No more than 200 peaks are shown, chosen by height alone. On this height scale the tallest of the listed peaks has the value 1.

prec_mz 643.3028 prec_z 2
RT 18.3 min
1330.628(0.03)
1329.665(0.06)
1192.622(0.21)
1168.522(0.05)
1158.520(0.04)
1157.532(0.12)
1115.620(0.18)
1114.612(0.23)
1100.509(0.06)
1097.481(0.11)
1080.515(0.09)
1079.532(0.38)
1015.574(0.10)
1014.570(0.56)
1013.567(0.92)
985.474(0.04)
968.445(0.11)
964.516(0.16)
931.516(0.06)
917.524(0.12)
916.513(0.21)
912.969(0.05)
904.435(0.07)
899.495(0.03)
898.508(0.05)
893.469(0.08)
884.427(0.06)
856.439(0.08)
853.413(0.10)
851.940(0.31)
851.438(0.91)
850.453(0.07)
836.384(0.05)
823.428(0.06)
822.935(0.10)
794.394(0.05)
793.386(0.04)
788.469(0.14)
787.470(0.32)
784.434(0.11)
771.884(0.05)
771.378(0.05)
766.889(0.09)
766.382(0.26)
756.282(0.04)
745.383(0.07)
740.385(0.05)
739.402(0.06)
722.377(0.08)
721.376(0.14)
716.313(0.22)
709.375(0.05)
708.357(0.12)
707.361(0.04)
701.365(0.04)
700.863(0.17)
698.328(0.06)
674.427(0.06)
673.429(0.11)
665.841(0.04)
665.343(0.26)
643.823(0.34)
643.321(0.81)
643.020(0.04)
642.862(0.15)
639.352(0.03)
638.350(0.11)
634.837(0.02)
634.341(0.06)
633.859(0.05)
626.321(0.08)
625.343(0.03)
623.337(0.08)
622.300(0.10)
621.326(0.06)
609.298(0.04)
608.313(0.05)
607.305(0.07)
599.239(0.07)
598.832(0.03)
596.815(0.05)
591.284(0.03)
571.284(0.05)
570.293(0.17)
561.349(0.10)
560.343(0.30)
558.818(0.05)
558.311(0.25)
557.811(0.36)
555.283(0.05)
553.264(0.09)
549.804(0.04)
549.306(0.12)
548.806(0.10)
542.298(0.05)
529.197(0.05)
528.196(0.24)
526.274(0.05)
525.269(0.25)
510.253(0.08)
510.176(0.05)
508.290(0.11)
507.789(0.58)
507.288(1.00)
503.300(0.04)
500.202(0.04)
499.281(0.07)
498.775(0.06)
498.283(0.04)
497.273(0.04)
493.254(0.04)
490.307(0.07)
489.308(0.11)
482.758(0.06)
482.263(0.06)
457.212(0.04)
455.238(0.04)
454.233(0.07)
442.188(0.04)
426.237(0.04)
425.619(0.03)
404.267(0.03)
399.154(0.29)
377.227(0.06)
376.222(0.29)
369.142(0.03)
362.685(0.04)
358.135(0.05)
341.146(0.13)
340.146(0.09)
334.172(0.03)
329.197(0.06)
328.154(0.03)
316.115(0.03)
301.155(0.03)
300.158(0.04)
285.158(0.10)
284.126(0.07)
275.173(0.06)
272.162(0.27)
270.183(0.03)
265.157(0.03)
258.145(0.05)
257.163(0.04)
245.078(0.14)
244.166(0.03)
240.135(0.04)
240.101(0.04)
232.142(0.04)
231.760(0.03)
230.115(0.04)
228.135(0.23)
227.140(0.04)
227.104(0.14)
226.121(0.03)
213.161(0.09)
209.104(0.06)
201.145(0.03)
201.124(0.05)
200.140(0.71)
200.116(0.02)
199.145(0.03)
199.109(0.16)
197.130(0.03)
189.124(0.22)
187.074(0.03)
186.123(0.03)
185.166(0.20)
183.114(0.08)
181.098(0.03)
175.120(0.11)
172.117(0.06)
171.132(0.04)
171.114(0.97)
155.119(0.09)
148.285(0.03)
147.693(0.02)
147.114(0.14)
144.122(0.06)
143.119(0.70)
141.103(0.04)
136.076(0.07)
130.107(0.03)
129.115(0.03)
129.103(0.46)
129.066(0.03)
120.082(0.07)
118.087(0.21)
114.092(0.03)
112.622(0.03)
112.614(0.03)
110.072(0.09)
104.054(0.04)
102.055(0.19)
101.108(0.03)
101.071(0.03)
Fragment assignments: 118.087 [y1]; 189.124 [y2]; 716.313 [y7]; 213.161 [b2]; 270.183 [b3]; 570.293 [b6]; 853.413 [b9]; 968.445 [b10]; 1097.481 [b11]; 1168.522 [b12]; 300.158 [y3-H2O]; 553.264 [b6-NH3]; 836.384 [b9-NH3]; 185.166 [a2]; 542.298 [a6]; 102.055 [imm(E)]
Proposed peptides:
1. VIGEGNPGEDEAV, probability 90%
Formula: C53H84N14O23 | Calculated mass: 1284.5834 Da | Matched intensity: 8% | Bonds covered: 7 of 12 | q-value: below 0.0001 | Protein: DNA recombination RmuC (DEACI_4032, A0A8S0WA76) | Position in protein: 418-430 | Taxon: Acididesulfobacillus acetoxydans | Neutral mass: 1284.591 Da | Residues the ladder does not order: V1-I2, E4-N6, P7-E9
Further peaks fit a co-eluting peptide: AVTPENLAITQK (2+, m/z 642.87): 147.114 [y1]; 171.114 [b2]; 272.162 [b3]; 275.173 [y2]; 376.222 [y3]; 489.308 [y4]; 560.343 [y5]; 673.429 [y6]; 787.470 [y7]; 916.513 [y8]; 1013.567 [y9]; 1114.612 [y10]

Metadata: The sample was taken from Acididesulfobacillus acetoxydans. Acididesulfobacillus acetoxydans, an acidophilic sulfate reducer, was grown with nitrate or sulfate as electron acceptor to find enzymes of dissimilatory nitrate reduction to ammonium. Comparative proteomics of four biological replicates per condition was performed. The peptides come from proteins digested with trypsin. Data were collected with HCD fragmentation on Orbitrap Exploris 480.